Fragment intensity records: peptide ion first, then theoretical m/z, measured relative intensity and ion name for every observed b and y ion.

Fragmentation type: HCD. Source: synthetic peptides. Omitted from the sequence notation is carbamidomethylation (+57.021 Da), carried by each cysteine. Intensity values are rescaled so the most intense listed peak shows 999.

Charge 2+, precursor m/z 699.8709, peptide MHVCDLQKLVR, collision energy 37
175.119 205 y1
269.107 999 b2
274.187 42 y2
368.175 244 b3
387.271 51 y3
515.366 49 y4
516.287 46 y8(2+)
565.821 24 y9(2+)
634.351 142 y10(2+)
643.233 31 b5
643.425 59 y5
756.509 259 y6
871.536 133 y7
1031.567 591 y8
1130.635 578 y9
1267.694 20 y10

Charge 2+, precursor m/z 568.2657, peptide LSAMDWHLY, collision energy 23
182.081 38 y1
201.123 515 b2
272.160 104 b3
295.165 29 y2
403.201 51 b4
421.187 27 b7(2+)
432.224 77 y3
432.689 28 y6(2+)
468.208 121 y7(2+)
477.729 77 b8(2+)
511.724 67 y8(2+)
518.228 81 b5
618.303 188 y4
704.307 10 b6
733.330 376 y5
841.366 85 b7
864.371 414 y6
935.408 999 y7
954.450 33 b8
1022.440 632 y8

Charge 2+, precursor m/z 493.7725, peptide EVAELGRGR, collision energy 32
175.119 232 y1
223.135 32 y4(2+)
229.118 449 b2
232.140 195 y2
279.677 665 y5(2+)
300.155 172 b3
344.198 118 y6(2+)
379.717 460 y7(2+)
429.198 86 b4
429.251 999 y8(2+)
445.263 212 y4
558.347 234 y5
687.390 205 y6
755.405 68 b7
758.427 510 y7
812.426 134 b8
857.495 26 y8

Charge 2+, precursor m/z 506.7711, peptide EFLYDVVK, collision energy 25
147.113 130 y1
246.181 98 y2
277.118 91 b2
312.174 10 y5(2+)
345.250 77 y3
368.716 298 y6(2+)
442.250 27 y7(2+)
460.277 481 y4
623.340 999 y5
736.424 490 y6
767.361 34 b6
883.492 31 y7